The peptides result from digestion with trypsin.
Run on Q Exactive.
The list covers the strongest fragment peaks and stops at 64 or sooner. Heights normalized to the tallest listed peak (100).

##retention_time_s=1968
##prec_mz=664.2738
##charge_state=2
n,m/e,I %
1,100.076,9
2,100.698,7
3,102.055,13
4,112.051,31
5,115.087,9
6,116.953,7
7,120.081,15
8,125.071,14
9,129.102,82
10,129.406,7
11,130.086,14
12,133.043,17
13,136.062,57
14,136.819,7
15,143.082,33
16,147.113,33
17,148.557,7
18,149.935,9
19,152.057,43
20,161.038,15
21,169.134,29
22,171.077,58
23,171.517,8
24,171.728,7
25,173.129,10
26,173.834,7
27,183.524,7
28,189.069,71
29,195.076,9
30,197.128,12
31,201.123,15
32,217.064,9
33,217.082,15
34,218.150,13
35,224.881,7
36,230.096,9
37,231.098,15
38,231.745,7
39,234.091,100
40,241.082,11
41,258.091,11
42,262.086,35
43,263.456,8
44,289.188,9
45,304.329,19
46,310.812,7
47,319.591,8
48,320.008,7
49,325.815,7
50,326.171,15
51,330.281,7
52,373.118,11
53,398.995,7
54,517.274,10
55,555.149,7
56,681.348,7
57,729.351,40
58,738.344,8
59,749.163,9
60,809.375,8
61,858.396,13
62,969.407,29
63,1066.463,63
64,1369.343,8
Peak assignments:
147.113	y1 +K
218.150	y2 +A
289.188	y3 +A
809.375	y8
969.407	y9 +C(cam)
1066.463	y10 +P
262.086	b2 +C(cam)T
129.102	y1-H2O
130.086	y1-NH3
201.123	y2-NH3
133.043	a1
234.091	a2
373.118	internal PC(cam)D
120.081	imm F
What it could be: {"C(cam)TPC(cam)DGNSFAAK": 0.99}
PTMs: carbamidomethylation on C1 and carbamidomethylation on C4
Elemental formula: C53H82N16O20S2
Error: -0.2 ppm
Share of listed intensity explained: 37%
Cleavages seen: 6 of 11
Residues the ladder does not order: C1-T2, D5-F9